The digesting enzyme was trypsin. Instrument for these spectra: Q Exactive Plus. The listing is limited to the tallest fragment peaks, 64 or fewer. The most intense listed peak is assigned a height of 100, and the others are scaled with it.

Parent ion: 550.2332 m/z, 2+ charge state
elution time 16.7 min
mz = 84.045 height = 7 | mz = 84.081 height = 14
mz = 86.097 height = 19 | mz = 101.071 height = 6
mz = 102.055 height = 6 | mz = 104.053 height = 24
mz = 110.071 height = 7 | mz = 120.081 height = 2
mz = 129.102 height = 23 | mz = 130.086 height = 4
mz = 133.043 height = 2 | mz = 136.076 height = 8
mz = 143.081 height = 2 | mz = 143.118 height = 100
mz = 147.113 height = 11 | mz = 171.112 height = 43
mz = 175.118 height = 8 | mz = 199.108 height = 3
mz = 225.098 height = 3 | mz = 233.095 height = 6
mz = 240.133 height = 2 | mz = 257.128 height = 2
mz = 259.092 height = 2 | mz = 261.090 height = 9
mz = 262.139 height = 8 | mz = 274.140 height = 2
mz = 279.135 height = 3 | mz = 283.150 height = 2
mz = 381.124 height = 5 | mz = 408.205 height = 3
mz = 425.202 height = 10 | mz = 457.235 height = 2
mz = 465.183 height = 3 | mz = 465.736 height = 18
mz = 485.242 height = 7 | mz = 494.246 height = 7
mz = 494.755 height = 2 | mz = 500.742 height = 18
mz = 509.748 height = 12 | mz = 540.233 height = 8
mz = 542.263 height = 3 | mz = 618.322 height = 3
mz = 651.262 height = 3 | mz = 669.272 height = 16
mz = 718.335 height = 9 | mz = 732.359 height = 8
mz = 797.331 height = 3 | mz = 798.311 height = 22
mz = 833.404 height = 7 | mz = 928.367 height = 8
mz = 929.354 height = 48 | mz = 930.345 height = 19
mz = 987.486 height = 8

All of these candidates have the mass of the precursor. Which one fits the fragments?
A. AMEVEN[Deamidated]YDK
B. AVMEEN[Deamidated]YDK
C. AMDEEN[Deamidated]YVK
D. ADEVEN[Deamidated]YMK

Chosen: B (AVMEEN[Deamidated]YDK).

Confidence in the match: almost certain, 99%
Explained peaks:
mz,ion
84.045,imm(E-H2O)
84.081,imm(K-NH3)
102.055,imm(E)
104.053,imm(M)
129.102,y1-H2O
130.086,y1-NH3
136.076,imm(Y)
143.118,a2
147.113,y1
171.112,b2
233.095,internal-ME-CO
259.092,internal-EE
261.090,internal-ME
262.139,y2
425.202,y3
465.183,y7++
540.233,y4
651.262,y5-H2O
669.272,y5
798.311,y6
929.354,y7